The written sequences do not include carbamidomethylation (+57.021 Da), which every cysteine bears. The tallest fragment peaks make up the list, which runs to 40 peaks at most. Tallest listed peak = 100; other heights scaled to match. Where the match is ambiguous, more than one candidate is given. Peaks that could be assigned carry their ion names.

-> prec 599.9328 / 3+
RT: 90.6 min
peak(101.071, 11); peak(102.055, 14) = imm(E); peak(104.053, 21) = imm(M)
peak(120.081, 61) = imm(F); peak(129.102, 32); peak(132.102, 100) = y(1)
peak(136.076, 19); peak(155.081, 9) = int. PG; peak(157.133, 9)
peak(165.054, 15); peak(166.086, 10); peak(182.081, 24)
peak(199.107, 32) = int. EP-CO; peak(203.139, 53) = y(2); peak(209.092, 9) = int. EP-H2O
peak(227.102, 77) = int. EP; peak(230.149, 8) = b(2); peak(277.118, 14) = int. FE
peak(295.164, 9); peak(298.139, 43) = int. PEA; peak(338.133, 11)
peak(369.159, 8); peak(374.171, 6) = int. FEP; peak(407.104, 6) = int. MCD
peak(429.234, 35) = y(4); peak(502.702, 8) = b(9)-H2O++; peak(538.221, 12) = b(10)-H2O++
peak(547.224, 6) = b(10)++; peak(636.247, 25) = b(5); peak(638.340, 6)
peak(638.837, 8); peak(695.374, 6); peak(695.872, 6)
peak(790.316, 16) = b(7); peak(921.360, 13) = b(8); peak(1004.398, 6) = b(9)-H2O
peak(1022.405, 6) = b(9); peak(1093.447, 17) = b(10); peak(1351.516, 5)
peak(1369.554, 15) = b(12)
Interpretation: TKMCDPGMTAFEPEAL
Match confidence: near certain, 99%
Other candidates: none close
Chemical formula: C76H120N18O26S3
Calculated monoisotopic mass: 1796.7783 Da
Precursor mass error: -1.0 ppm
Intensity explained: 77%
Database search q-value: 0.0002
Order taken from the database: T1-K2, M3-D5, P6-G7, F11-E12, P13-E14

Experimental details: The biological material was derived from Homo sapiens. The sample: material: prefrontal cortex, sarkosyl-insoluble filament extract; clinical group: FTLD-TDP type C; extract: sarkosyl-insoluble, chymotrypsin digest; fraction: 2. Digest: chymotrypsin. Fragment spectra were generated by HCD and measured on Q Exactive Plus.